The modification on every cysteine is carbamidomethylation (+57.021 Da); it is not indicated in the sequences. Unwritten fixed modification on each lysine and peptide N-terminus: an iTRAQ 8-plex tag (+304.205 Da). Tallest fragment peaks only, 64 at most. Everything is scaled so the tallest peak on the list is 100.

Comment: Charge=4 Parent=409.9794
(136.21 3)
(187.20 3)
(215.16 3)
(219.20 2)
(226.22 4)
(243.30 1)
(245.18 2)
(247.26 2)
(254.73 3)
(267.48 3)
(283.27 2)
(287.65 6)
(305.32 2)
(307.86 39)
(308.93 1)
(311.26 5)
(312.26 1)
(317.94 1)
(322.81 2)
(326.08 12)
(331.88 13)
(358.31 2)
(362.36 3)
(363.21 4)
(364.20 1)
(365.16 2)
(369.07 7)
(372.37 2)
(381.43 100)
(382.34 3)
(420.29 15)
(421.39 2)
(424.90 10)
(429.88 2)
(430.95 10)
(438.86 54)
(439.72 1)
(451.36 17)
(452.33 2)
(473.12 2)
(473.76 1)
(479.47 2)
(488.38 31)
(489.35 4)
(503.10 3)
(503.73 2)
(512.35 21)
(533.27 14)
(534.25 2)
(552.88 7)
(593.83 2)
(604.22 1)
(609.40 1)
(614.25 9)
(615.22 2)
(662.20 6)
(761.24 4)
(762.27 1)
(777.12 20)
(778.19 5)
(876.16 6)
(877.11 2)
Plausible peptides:
#1 DIEDVFYK (high, 99%)
Theoretical neutral mass: 1635.8969 Da; Precursor error: -5.2 ppm; Backbone bonds with an ion: 7 of 7; Neutral mass: 1635.888 Da; Order taken from the database: none
Fragment ions:
mz,ion
226.22,y1²⁺
307.86,y2²⁺
331.88,b3²⁺
381.43,y3²⁺
420.29,b1
421.39,b1 isotope
430.95,y4²⁺
438.86,b5²⁺
451.36,y1
452.33,y1 isotope
488.38,y5²⁺
503.10,b6-H2O²⁺
512.35,b6²⁺
533.27,b2
534.25,b2 isotope
552.88,y6²⁺
614.25,y2
615.22,y2 isotope
662.20,b3
761.24,y3
762.27,y3 isotope
777.12,b4
778.19,b4 isotope
876.16,b5
877.11,b5 isotope

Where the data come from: The biological material was derived from Rattus rattus. Sample conditions: material: INS-1E insulinoma cells; strain: INS-1E. Proteins were cut into peptides with trypsin. Acquired on LTQ Orbitrap Velos with CID. Fragment tolerance: 0.5 m/z.